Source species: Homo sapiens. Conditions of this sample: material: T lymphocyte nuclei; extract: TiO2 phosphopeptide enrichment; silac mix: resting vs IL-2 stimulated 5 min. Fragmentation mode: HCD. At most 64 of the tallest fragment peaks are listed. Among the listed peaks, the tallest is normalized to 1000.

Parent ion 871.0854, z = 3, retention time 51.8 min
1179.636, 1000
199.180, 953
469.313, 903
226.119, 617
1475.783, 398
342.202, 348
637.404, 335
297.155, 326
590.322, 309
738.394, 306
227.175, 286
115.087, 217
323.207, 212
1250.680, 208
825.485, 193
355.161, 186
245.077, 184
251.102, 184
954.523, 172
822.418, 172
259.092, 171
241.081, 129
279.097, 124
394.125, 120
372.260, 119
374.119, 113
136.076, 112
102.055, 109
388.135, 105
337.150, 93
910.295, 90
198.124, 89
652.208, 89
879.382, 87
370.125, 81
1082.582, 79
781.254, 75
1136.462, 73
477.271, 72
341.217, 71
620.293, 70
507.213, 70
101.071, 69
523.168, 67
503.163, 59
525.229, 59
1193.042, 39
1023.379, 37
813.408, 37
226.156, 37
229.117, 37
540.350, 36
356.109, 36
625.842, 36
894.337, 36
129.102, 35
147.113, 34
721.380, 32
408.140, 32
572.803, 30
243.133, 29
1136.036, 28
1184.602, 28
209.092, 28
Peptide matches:
#1 LLDYDEEEEPQAPQESTPAPPKK	firm, 99%
Monoisotopic mass: 2610.2337 Da; Intensity explained: 88%; Source protein: ATP-dependent RNA helicase DDX39A (DDX39A, O00148)
Fragment matches:
1179.636, 1000 = y11
199.180, 953 = a2
469.313, 903 = y4
226.119, 617 = int(PQ)
1475.783, 398 = y14
342.202, 348 = b3
637.404, 335 = y6
297.155, 326 = int(PQA)
590.322, 309 = y11(2+)
738.394, 306 = y14(2+)
227.175, 286 = b2
115.087, 217 = ?
323.207, 212 = int(PPK)
1250.680, 208 = y12
825.485, 193 = y8
355.161, 186 = int(EPQ)
245.077, 184 = int(DE)
251.102, 184 = int(DY-CO)
954.523, 172 = y9
822.418, 172 = ?
259.092, 171 = int(EE)
241.081, 129 = int(EE-H2O)
279.097, 124 = int(DY)
394.125, 120 = int(DYD)
372.260, 119 = y3
374.119, 113 = int(DEE)
136.076, 112 = immonium Y
102.055, 109 = immonium E
388.135, 105 = int(EEE)
337.150, 93 = int(EPQ-H2O)
910.295, 90 = ?
198.124, 89 = int(PQ-CO)
652.208, 89 = ?
879.382, 87 = ?
370.125, 81 = int(EEE-H2O)
1082.582, 79 = y10
781.254, 75 = ?
1136.462, 73 = b9
477.271, 72 = ?
341.217, 71 = ?
620.293, 70 = b5
507.213, 70 = ?
101.071, 69 = immonium Q
523.168, 67 = int(DYDE)
503.163, 59 = int(DEEE)
525.229, 59 = ?
1193.042, 39 = y21(2+)
1023.379, 37 = ?
813.408, 37 = ?
226.156, 37 = int(PK)
229.117, 37 = int(LD)
540.350, 36 = y5
356.109, 36 = int(DEE-H2O)
625.842, 36 = y12(2+)
894.337, 36 = ?
129.102, 35 = y1-H2O
147.113, 34 = y1
721.380, 32 = ?
408.140, 32 = int(YDE)
572.803, 30 = ?
243.133, 29 = ?
1136.036, 28 = ?
1184.602, 28 = ?
209.092, 28 = ?